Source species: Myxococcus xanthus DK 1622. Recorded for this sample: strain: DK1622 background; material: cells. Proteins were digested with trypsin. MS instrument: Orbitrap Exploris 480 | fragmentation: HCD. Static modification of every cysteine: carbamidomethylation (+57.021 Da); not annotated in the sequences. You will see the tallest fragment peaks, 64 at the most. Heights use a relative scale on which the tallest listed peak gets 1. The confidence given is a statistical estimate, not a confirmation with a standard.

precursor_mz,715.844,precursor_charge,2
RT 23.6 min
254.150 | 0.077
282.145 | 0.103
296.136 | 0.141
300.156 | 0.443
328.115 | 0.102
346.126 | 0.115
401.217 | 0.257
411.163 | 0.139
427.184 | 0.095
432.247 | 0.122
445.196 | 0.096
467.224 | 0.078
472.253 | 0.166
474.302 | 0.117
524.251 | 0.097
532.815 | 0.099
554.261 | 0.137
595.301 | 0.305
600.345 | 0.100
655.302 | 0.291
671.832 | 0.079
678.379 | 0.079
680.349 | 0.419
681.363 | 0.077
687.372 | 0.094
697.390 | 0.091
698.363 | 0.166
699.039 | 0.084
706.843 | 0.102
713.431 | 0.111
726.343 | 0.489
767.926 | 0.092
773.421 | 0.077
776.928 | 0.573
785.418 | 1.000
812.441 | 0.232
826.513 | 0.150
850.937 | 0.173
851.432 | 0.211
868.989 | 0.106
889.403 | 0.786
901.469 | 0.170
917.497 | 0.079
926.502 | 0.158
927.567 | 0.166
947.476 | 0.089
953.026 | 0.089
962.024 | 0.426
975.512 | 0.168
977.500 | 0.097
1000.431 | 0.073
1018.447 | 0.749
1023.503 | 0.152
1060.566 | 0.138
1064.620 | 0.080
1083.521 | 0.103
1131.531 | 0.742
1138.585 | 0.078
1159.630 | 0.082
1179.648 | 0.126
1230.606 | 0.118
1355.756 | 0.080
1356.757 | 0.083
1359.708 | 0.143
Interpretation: EAVLEYATSYER 99%
Mods: none
Molecular formula: C63H95N15O23
Calculated mass: 1429.6725 Da
Intensity explained: 33%
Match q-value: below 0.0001
Assigned peaks:
b3-H2O: 282.145
b3: 300.156
y3: 467.224
y4: 554.261
y5: 655.302
precursor-H2O 2+: 706.843
y6: 726.343
y7: 889.403
y8-H2O: 1000.431
y8: 1018.447
y9: 1131.531
y10: 1230.606